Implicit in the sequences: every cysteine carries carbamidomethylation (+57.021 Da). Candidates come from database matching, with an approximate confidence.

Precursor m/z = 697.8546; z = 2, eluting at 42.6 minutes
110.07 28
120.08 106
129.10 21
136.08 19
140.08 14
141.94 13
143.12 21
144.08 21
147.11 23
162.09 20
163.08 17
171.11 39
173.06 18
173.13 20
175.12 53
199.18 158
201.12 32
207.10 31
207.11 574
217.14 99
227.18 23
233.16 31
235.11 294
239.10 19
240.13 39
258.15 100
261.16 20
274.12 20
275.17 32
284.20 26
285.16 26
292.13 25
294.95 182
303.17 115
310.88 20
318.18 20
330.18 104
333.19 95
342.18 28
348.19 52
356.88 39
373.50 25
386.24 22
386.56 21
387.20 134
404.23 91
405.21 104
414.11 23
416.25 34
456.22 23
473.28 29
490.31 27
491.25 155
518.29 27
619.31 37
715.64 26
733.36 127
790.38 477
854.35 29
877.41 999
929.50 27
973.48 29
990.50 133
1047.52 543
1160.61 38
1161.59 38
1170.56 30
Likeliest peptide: SFLGLSGNQSAGTR
Posterior probability: 0.99
Formula: C58H95N19O21; Calculated monoisotopic mass: 1393.6950 Da; Precursor error: -0.2 ppm; Matched intensity: 77%; Bond coverage: 10 of 13; From protein: Uncharacterized protein C9orf43 (C9orf43, Q8TAL5); Location: 165-178; Organism: Homo sapiens; Order taken from the database: S1-F2, N8-Q9, G12-T13
Interpreted peaks: {"y9": 877.41, "a2": 207.11, "y11": 1047.52, "y8": 790.38, "b2": 235.11, "y5": 491.25, "b4-H2O": 387.20, "y10": 990.50, "y7": 733.36, "Imm-F": 120.08, "b4": 405.21, "b3-H2O": 330.18, "GLS internal": 258.15, "y3": 333.19, "y4": 404.23, "y1": 175.12, "b3": 348.19, "GLS-H2O internal": 240.13, "LG internal": 171.11, "y12": 1160.61, "LS internal": 201.12, "FL-CO internal": 233.16, "b10-H2O": 973.48, "b5": 518.29, "a5": 490.31, "LGL internal": 284.20, "LG-CO internal": 143.12, "LS-CO internal": 173.13, "FLG internal": 318.18, "FL internal": 261.16}

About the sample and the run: The sample was taken from Homo sapiens. Digested with trypsin. Spectra were acquired by HCD fragmentation.